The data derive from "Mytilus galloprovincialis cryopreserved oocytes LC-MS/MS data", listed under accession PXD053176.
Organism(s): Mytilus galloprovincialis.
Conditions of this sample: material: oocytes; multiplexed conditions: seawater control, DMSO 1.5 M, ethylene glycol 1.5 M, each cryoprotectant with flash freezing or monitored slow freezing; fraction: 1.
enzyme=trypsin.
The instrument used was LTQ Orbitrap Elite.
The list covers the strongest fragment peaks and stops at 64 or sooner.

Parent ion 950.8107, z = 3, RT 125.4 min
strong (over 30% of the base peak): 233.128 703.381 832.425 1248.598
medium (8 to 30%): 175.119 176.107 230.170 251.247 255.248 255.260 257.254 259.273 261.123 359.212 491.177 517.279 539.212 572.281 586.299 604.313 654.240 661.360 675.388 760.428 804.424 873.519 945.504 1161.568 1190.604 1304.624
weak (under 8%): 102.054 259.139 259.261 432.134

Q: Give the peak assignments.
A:
175.119  y1 +R
661.360  y6
760.428  y7 +V
873.519  y8 +I
359.212  b1 +(tmt)-E
517.279  b3 +GT
604.313  b4 +S
703.381  b5 +V
832.425  b6 +E
945.504  b7 +I
1161.568  b9 +TD
259.139  y2-NH3
586.299  b4-H2O
675.388  a5
804.424  a6
432.134  int(DNSD)
102.054  E immonium
230.170  tag ion

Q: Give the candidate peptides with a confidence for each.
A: (tmt)-EGTSVEITDGSQIDNSDIVASQVTR (0.99)

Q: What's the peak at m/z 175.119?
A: That peak, m/z 175.119, is y1: the last residue (R), charge 1+.